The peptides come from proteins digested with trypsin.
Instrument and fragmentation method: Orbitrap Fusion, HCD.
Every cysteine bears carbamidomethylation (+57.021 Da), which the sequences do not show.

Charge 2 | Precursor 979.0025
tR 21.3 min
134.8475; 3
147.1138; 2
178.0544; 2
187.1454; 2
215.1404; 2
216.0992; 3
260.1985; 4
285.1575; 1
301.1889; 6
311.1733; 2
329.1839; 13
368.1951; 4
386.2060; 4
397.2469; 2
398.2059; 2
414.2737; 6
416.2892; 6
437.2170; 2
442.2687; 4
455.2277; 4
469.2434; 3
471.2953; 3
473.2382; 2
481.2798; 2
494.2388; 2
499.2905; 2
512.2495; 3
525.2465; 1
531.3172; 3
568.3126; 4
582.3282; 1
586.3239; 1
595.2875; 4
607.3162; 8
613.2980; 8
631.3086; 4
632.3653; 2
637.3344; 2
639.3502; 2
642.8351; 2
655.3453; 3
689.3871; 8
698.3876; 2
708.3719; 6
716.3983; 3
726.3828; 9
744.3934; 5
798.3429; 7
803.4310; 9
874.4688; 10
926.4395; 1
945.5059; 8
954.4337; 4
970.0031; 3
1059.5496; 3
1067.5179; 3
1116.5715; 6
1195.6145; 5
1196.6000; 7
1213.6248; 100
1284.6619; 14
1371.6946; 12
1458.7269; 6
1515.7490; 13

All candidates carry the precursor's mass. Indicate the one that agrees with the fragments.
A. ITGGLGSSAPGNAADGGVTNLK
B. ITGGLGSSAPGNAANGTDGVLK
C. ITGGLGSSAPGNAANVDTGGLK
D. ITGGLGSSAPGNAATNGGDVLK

Candidate B.

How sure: 0.99
Ion assignments:
147.1138	y1
260.1985	y2
416.2892	y4
531.3172	y5
632.3653	y6
689.3871	y7
803.4310	y8
874.4688	y9
945.5059	y10
1059.5496	y11
1116.5715	y12
1213.6248	y13
607.3162	y13²⁺
1284.6619	y14
642.8351	y14²⁺
1371.6946	y15
1458.7269	y16
1515.7490	y17
215.1404	b2
329.1839	b4
442.2687	b5
499.2905	b6
586.3239	b7
744.3934	b9
1195.6145	y13-H2O
1196.6000	y13-NH3
311.1733	b4-H2O
481.2798	b6-H2O
568.3126	b7-H2O
655.3453	b8-H2O
726.3828	b9-H2O
187.1454	a2
301.1889	a4
414.2737	a5
471.2953	a6
716.3983	a9
970.0031	precursor-H2O²⁺
216.0992	int. TGG
285.1575	int. GGLG
525.2465	int. PGNAAN